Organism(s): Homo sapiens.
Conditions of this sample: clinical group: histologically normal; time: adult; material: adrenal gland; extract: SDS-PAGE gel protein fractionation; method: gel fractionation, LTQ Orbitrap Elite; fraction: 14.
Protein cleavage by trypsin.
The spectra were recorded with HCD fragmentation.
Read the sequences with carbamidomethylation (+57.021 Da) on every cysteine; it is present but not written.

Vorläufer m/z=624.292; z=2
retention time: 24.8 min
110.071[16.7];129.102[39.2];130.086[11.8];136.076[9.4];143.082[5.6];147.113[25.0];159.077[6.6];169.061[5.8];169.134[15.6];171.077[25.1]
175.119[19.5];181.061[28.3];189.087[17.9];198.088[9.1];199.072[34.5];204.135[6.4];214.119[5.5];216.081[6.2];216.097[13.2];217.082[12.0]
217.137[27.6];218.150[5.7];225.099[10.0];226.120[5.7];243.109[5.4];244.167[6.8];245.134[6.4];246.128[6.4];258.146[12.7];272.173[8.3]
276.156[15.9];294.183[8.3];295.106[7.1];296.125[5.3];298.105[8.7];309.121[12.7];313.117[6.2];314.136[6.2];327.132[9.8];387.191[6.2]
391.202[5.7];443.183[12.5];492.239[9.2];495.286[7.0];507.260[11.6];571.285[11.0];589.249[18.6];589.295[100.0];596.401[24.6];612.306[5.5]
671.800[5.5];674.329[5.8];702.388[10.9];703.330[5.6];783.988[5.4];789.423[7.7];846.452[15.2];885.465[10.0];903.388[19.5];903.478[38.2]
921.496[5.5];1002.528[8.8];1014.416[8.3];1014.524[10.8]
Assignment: (+42.01)-SSQGGSLPSEEK (prob. 0.90)
Modifications: acetylation on the N-terminus; Calculated monoisotopic mass: 1246.5677 Da; Protein: Secretogranin-1 (CHGB, P05060)
Labelled peaks:
y1 147.113
y2 276.156
y4 492.239
b2 217.082
y1-H2O 129.102
y1-NH3 130.086
y2-H2O 258.146
y3-H2O 387.191
b2-H2O 199.072
b3-H2O 327.132
a2 189.087